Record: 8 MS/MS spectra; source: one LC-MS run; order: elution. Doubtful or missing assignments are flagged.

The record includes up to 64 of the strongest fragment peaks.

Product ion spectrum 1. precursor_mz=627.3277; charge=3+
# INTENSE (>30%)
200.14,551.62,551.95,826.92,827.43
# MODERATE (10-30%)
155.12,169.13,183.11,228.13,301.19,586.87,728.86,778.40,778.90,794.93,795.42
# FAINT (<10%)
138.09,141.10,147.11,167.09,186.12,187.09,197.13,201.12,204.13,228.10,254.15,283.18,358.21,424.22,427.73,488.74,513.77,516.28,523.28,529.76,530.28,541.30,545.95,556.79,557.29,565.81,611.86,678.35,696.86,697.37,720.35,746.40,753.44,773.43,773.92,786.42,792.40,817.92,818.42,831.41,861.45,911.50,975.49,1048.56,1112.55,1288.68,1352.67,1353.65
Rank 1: NIPVGSTVHNVEM(ox)K(cam)PGK (prob. 0.40) or NIPVGSTVHNVE(cam)M(ox)KPGK (prob. 0.30) or anything else (prob. 0.30)
Fragment annotation for the leading candidate: 147.11 (y1+), 204.13 (y2+), 301.19 (y3+), 861.45 (y7+), 975.49 (y8+), 1112.55 (y9+), 728.86 (y13++), 778.40 (y14++), 826.92 (y15++), 551.62 (y15+++), 228.13 (b2+), 186.12 (y2-H2O+), 283.18 (y3-H2O+), 911.50 (y8-CH4SO+), 1048.56 (y9-CH4SO+), 696.86 (y13-CH4SO++), 720.35 (y13-NH3++), 746.40 (y14-CH4SO++), 794.93 (y15-CH4SO++), 817.92 (y15-H2O++), 818.42 (y15-NH3++), 200.14 (a2+), 254.15 (int. PVG), 541.30 (int. PVGSTV), 551.95 (y15+++ iso1), 697.37 (y13-CH4SO++ iso1), 778.90 (y14++ iso1), 795.42 (y15-CH4SO++ iso1), 827.43 (y15++ iso1)

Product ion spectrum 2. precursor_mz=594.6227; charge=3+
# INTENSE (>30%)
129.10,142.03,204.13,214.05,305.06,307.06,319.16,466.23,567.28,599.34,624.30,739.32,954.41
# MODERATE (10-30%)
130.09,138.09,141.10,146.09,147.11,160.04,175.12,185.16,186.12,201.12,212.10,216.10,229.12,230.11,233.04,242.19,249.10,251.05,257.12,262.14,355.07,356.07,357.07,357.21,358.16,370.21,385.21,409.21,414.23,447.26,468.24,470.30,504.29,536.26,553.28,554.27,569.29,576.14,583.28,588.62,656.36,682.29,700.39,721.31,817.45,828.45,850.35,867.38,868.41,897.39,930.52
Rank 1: LKDLETQSQDGTFD(cam)K (prob. 0.55) or LKDLETQSQD(cam)GTFDK (prob. 0.15) or anything else (prob. 0.30)
Fragment annotation for the leading candidate: 147.11 (y1+), 319.16 (y2+), 466.23 (y3+), 567.28 (y4+), 624.30 (y5+), 739.32 (y6+), 867.38 (y7+), 954.41 (y8+), 242.19 (b2+), 357.21 (b3+), 470.30 (b4+), 599.34 (b5+), 700.39 (b6+), 828.45 (b7+), 129.10 (y1-H2O+), 130.09 (y1-NH3+), 721.31 (y6-H2O+), 850.35 (y7-NH3+), 588.62 (precursor-H2O+++), 358.16 (int. DLE)

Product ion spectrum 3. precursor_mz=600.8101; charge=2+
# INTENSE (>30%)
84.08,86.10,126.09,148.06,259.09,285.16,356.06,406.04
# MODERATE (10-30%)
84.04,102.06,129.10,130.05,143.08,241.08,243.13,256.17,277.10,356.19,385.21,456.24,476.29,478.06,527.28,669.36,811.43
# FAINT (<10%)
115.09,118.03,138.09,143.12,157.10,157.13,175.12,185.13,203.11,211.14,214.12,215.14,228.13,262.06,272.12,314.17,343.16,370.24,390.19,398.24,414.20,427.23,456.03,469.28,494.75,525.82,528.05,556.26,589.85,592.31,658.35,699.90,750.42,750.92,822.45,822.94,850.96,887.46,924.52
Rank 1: AAIEAAGGK(ac)IEE (prob. 0.90)
Mods: acetylation on K9
Formula: C51H85N13O20
Precursor error: +1.9 ppm
Intensity explained: 53%
Stretches of unproven order: G7-K9
Fragment annotation: 148.06 (y1+), 277.10 (y2+), 390.19 (y3+), 143.08 (b2+), 256.17 (b3+), 385.21 (b4+), 456.24 (b5+), 527.28 (b6+), 811.43 (b9+), 924.52 (b10+), 130.05 (y1-H2O+), 259.09 (y2-H2O+), 115.09 (a2+), 272.12 (int. EAA), 285.16 (int. GGK(ac)), 314.17 (int. AIE), 356.19 (int. AGGK(ac)), 398.24 (int. GGK(ac)I), 84.04 (imm. E-H2O), 86.10 (imm. L/I), 102.06 (imm. E), 126.09 (imm. K(ac)-NH3), 143.12 (imm. K(ac))

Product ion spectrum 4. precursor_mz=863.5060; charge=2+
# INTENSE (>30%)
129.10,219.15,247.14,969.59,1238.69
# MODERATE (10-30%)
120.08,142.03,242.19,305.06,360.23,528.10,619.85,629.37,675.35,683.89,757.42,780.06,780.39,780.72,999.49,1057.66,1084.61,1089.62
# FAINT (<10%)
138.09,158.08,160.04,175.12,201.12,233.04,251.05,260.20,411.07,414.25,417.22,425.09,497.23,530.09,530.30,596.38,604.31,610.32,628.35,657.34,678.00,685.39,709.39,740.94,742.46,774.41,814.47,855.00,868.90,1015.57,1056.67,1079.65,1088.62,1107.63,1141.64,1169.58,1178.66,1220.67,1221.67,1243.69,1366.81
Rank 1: VFIKPGNGK(carb)IVINQR (prob. 0.75) or anything else (prob. 0.25)
Fragment annotation: 175.12 (y1+), 417.22 (y3+), 530.30 (y4+), 629.37 (y5+), 742.46 (y6+), 1084.61 (y9+), 1141.64 (y10+), 1238.69 (y11+), 619.85 (y11++), 1366.81 (y12+), 683.89 (y12++), 247.14 (b2+), 360.23 (b3+), 1221.67 (y11-NH3+), 1079.65 (b10-H2O+), 219.15 (a2+), 855.00 (precursor-NH3++), 242.19 (int. IK), 120.08 (imm. F)

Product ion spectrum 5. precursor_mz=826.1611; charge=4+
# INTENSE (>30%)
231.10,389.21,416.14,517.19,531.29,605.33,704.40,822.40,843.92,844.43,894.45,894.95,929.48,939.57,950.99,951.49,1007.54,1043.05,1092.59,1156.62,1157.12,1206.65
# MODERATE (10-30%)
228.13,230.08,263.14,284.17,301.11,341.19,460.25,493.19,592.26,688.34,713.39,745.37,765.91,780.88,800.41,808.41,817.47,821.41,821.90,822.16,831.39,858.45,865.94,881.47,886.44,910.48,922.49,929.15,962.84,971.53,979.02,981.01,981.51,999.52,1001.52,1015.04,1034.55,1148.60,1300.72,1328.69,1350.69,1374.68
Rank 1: DANDTGSTEVQVALLTAQINHLQGHFAEH(cam)K (prob. 0.25) or DANDTGSTEVQVALLTAQINHLQGHFAE(cam)HK (prob. 0.05) or anything else (prob. 0.70)
Fragment annotation for the leading candidate: 341.19 (y2+), 688.34 (y5+), 1374.68 (y11+), 808.41 (y13++), 843.92 (y14++), 894.45 (y15++), 950.99 (y16++), 1007.54 (y17++), 1043.05 (y18++), 1092.59 (y19++), 1156.62 (y20++), 929.15 (y25+++), 962.84 (y26+++), 301.11 (b3+), 416.14 (b4+), 517.19 (b5+), 1034.55 (y18-NH3++), 821.90 (precursor-NH3++++), 894.95 (y15++ iso1), 929.48 (y25+++ iso1), 951.49 (y16++ iso1), 1157.12 (y20++ iso1)

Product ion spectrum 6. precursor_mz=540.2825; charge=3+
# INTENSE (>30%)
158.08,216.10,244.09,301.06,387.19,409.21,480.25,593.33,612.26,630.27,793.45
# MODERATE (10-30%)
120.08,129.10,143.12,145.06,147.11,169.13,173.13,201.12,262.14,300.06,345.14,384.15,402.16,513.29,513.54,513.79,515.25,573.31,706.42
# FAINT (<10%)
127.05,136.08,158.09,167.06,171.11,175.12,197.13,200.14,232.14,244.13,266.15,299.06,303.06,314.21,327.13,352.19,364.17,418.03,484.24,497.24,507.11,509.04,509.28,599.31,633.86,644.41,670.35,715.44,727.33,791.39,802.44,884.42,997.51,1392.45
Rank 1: (cam)-DATGIDPVSLIAFDK (prob. 0.60) or D(cam)ATGIDPVSLIAFDK (prob. 0.10) or anything else (prob. 0.30)
Fragment annotation for the leading candidate: 147.11 (y1+), 262.14 (y2+), 409.21 (y3+), 480.25 (y4+), 593.33 (y5+), 706.42 (y6+), 793.45 (y7+), 244.09 (b2+), 345.14 (b3+), 402.16 (b4+), 515.25 (b5+), 630.27 (b6+), 727.33 (b7+), 129.10 (y1-H2O+), 244.13 (y2-H2O+), 327.13 (b3-H2O+), 384.15 (b4-H2O+), 497.24 (b5-H2O+), 612.26 (b6-H2O+), 145.06 (a1+), 216.10 (a2+), 143.12 (int. GI-CO), 169.13 (int. PV-CO), 171.11 (int. GI), 173.13 (int. SL-CO), 197.13 (int. PV), 201.12 (int. SL), 314.21 (int. SLI), 387.19 (int. TGID), 120.08 (imm. F)

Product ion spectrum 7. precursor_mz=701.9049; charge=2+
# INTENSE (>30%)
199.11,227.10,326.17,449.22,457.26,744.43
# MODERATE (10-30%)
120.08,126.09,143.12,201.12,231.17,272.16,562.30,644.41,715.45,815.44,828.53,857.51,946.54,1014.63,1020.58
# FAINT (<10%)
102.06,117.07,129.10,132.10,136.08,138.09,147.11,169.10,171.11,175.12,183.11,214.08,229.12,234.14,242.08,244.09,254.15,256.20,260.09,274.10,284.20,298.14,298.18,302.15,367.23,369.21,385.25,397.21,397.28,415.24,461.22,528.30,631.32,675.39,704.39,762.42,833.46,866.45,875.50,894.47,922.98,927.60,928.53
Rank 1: FMK(ac)IISLAPEVL (prob. 0.85) or anything else (prob. 0.15)
Mods: acetylation on K3
Formula: C67H111N13O17S
Precursor error: +0.8 ppm
Intensity explained: 40%
Stretches of unproven order: F1-K3, P9-E10
Fragment annotation: 132.10 (y1+), 231.17 (y2+), 457.26 (y4+), 528.30 (y5+), 449.22 (b3+), 562.30 (b4+), 675.39 (b5+), 762.42 (b6+), 875.50 (b7+), 946.54 (b8+), 928.53 (b8-H2O+), 254.15 (int. SLA-H2O), 272.16 (int. SLA), 326.17 (int. PEV), 369.21 (int. SLAP), 385.25 (int. ISLA), 397.21 (int. APEV), 397.28 (int. K(ac)II), 415.24 (int. MK(ac)I), 102.06 (imm. E), 120.08 (imm. F), 126.09 (imm. K(ac)-NH3), 143.12 (imm. K(ac))

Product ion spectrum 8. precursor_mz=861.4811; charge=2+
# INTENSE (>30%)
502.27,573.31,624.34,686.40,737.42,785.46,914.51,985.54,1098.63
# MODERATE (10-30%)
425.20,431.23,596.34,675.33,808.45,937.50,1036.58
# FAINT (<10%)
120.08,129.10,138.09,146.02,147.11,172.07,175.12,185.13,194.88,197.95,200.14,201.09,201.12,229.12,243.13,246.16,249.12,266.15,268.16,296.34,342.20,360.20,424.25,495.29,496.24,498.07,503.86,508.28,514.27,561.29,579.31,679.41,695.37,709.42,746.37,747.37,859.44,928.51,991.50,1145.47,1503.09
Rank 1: AELE(-h2o)AKLAEVLAAANAR (prob. 0.85) or anything else (prob. 0.15)
Mods: dehydration on E4
Formula: C75H128N22O24
Precursor error: +0.3 ppm
Intensity explained: 80%
Stretches of unproven order: A1-E2, L3-E4
Fragment annotation: 175.12 (y1+), 246.16 (y2+), 360.20 (y3+), 431.23 (y4+), 502.27 (y5+), 573.31 (y6+), 686.40 (y7+), 785.46 (y8+), 914.51 (y9+), 985.54 (y10+), 1098.63 (y11+), 201.09 (b2+), 425.20 (b4+), 496.24 (b5+), 624.34 (b6+), 737.42 (b7+), 808.45 (b8+), 937.50 (b9+), 1036.58 (b10+), 596.34 (a6+), 709.42 (a7+), 185.13 (int. LA), 200.14 (int. AK), 201.12 (int. EV-CO), 229.12 (int. EV), 243.13 (int. EL), 342.20 (int. EVL)

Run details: Recorded for this sample: method: data-dependent acquisition. The proteins were cleaved with trypsin. Note that fragmentation was by HCD.